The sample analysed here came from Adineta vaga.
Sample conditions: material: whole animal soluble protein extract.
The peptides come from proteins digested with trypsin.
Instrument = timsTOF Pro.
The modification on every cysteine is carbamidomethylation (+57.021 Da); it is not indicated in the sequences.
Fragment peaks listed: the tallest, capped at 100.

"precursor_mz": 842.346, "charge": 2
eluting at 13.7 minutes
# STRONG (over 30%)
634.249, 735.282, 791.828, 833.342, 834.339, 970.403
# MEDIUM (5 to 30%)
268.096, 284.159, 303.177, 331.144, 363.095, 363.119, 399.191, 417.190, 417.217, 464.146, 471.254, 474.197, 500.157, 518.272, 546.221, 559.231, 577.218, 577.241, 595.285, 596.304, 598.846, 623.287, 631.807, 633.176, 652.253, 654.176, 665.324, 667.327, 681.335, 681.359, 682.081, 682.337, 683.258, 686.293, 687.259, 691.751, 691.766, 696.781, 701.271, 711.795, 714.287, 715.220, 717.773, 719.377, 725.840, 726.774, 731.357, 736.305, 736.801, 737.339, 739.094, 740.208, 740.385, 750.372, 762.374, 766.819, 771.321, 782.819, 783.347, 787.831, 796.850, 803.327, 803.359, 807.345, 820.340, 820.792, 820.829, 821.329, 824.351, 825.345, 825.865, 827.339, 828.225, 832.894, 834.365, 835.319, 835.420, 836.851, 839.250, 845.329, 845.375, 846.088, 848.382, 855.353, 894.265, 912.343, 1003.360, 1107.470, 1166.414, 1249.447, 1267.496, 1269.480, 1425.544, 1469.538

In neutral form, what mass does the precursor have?
1682.677 Da, the result of (m/z minus 1.00728) times 2.

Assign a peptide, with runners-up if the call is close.
TLSDCHECYTNQR (99%)

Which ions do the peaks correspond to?
303.177 [y2+], 417.217 [y3+], 518.272 [y4+], 681.335 [y5+], 970.403 [y7+], 1107.470 [y8+], 691.766 [y10++], 1469.538 [y11+], 735.282 [y11++], 791.828 [y12++], 417.190 [b4+], 577.218 [b5+], 714.287 [b6+], 1003.360 [b8+], 1166.414 [b9+], 1267.496 [b10+], 634.249 [b10++], 824.351 [y6-NH3+], 683.258 [y10-NH3++], 726.774 [y11-NH3++], 782.819 [y12-H2O++], 284.159 [b3-H2O+], 399.191 [b4-H2O+], 1249.447 [b10-H2O+], 686.293 [a6+], 833.342 [p-H2O++], 363.095 [internal-SDC], 500.157 [internal-SDCH]